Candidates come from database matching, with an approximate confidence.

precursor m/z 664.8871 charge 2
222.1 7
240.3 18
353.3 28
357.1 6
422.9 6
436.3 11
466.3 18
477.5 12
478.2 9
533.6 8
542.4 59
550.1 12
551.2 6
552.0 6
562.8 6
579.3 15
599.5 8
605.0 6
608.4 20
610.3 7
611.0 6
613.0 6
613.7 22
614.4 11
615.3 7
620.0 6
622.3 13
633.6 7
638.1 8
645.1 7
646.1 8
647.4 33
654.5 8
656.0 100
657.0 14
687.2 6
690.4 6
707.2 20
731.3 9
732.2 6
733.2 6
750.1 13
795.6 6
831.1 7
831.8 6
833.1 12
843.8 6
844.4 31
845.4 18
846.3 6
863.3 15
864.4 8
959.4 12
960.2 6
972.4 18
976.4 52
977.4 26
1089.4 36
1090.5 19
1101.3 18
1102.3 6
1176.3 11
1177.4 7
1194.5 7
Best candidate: LNEQHQLILSK[+6.0201], 0.99
Mods: a heavy SILAC label on K11; Monoisotopic mass: 1327.7555 Da; Intensity explained: 66%; Bond coverage: 10 of 10; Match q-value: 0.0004; Protein: Stromal membrane-associated protein 1 (Smap1, Q91VZ6); Position in protein: 13-23; Taxon: Mus musculus; Residues whose order the peaks leave open: none
Fragment matches:
222.1 7 (y2-H2O)
240.3 18 (y2)
353.3 28 (y3)
357.1 6 (b3)
422.9 6 (none)
436.3 11 (none)
466.3 18 (y4)
477.5 12 (none)
478.2 9 (none)
533.6 8 (none)
542.4 59 (y9-H2O++)
550.1 12 (none)
551.2 6 (none)
552.0 6 (none)
562.8 6 (none)
579.3 15 (y5)
599.5 8 (none)
605.0 6 (b5-NH3)
608.4 20 (y10++)
610.3 7 (none)
611.0 6 (none)
613.0 6 (none)
613.7 22 (none)
614.4 11 (none)
615.3 7 (none)
620.0 6 (none)
622.3 13 (b5)
633.6 7 (none)
638.1 8 (none)
645.1 7 (none)
646.1 8 (none)
647.4 33 (none)
654.5 8 (none)
656.0 100 (p-H2O++)
657.0 14 (none)
687.2 6 (none)
690.4 6 (y6-NH3)
707.2 20 (y6)
731.3 9 (none)
732.2 6 (none)
733.2 6 (none)
750.1 13 (b6)
795.6 6 (none)
831.1 7 (none)
831.8 6 (none)
833.1 12 (none)
843.8 6 (none)
844.4 31 (y7)
845.4 18 (y7 iso1)
846.3 6 (none)
863.3 15 (b7)
864.4 8 (b7 iso1)
959.4 12 (b8-NH3)
960.2 6 (b8-NH3 iso1)
972.4 18 (y8)
976.4 52 (b8)
977.4 26 (b8 iso1)
1089.4 36 (b9)
1090.5 19 (b9 iso1)
1101.3 18 (y9)
1102.3 6 (y9 iso1)
1176.3 11 (b10)
1177.4 7 (b10 iso1)
1194.5 7 (none)

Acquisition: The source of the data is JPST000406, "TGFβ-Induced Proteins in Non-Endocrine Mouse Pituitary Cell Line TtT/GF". The sample originates from Mus musculus. Digested with trypsin. Instrument for these spectra: LTQ Orbitrap. Low-resolution MS/MS; allow 0.5 m/z on fragment masses.